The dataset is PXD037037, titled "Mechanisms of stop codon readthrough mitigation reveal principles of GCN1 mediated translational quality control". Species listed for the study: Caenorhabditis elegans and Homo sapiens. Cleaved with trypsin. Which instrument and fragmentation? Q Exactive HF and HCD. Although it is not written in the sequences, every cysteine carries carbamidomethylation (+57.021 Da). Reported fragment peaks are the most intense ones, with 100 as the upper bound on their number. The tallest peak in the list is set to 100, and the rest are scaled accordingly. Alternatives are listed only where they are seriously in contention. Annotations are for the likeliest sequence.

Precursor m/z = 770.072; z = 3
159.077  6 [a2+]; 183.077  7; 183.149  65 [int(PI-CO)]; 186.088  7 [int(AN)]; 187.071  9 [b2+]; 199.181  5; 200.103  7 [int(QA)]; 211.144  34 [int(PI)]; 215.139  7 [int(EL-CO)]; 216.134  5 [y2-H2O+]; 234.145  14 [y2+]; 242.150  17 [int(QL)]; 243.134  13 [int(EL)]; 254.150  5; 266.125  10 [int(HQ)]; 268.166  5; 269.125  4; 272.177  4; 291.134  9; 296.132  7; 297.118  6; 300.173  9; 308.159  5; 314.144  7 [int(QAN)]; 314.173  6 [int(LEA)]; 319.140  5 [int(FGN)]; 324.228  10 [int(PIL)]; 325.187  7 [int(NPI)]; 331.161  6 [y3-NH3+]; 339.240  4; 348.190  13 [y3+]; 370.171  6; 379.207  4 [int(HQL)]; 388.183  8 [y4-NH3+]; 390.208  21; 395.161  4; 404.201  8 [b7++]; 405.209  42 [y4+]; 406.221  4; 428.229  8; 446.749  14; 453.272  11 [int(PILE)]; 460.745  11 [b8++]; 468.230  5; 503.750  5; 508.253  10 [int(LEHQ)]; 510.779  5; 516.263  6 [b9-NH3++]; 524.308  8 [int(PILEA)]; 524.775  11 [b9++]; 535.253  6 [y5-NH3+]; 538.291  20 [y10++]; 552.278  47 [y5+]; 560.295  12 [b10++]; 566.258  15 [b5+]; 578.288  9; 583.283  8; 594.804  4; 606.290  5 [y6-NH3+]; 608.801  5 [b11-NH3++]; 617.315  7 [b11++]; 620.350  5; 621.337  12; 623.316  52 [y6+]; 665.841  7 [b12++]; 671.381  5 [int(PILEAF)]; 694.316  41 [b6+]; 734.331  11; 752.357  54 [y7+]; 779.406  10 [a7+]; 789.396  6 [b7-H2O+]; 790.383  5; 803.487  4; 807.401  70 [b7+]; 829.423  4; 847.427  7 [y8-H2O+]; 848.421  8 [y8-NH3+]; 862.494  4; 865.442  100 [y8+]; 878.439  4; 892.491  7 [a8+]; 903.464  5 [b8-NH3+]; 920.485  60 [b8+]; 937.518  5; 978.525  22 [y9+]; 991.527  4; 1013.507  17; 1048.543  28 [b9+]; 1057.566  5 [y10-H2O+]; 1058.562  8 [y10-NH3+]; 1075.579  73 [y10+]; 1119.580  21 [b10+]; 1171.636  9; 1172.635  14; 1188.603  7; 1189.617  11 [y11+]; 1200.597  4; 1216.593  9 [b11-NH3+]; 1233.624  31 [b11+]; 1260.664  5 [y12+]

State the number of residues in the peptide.
The peptide has 21 residues.

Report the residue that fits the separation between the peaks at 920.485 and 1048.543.
The distance between the peaks is 128.058, which fits the residue mass of glutamine (Q), 128.059.

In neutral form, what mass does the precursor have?
(m/z − 1.00728) × 3 = 2307.194 Da.

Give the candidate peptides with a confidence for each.
GELEHQLLQANPILEAFGNSK 0.99

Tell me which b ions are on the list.
b2, b5, b6, b7, b8, b9, b10, b11 and b12.

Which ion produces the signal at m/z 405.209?
m/z 405.209 is due to y4+, that is, the last 4 residues (GNSK), charge 1+.

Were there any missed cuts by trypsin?
None present.

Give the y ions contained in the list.
y2, y3, y4, y5, y6, y7, y8, y9, y10, y11 and y12.